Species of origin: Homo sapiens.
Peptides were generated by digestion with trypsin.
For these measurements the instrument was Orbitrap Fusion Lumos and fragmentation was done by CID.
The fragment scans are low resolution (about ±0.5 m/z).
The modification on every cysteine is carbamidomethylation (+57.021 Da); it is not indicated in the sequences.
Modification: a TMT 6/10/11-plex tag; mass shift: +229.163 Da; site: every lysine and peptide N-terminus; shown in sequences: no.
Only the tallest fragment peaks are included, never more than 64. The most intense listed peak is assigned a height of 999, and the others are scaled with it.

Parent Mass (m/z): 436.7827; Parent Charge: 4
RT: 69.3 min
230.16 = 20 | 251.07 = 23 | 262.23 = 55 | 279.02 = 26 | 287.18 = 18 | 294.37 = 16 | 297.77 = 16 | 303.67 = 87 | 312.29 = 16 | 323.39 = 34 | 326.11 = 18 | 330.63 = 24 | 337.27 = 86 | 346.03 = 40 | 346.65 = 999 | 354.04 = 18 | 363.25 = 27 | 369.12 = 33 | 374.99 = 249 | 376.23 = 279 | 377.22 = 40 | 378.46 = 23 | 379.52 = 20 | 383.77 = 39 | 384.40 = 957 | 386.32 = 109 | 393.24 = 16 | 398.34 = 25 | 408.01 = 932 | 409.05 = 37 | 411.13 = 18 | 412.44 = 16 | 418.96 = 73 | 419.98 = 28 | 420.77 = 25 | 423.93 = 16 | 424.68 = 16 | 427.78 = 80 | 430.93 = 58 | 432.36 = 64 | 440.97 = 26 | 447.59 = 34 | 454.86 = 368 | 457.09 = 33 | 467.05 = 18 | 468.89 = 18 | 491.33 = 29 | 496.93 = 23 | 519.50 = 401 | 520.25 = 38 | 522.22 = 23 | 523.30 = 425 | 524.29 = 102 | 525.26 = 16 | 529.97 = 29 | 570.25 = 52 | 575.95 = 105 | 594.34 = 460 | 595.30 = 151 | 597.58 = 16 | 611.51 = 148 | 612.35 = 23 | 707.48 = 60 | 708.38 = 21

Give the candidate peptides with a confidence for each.
- ALKHELAFK (0.99)

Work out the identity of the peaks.
303.67 b4+++
346.65 b5+++
376.23 y1
377.22 y1 isotope
384.40 b6+++
386.32 a2 or b3++
408.01 b7+++
454.86 b4++
519.50 b5++
523.30 y2
524.29 y2 isotope
575.95 b6++
594.34 y3
595.30 y3 isotope
611.51 b7++
707.48 y4
708.38 y4 isotope

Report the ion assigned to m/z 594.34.
The peak at m/z 594.34 is y3: the last 3 residues (AFK), charge 1+.

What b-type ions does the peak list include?
b4, b5, b6 and b7.

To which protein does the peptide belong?
Protein RUFY3 (RUFY3, Q7L099), residues 403 to 411.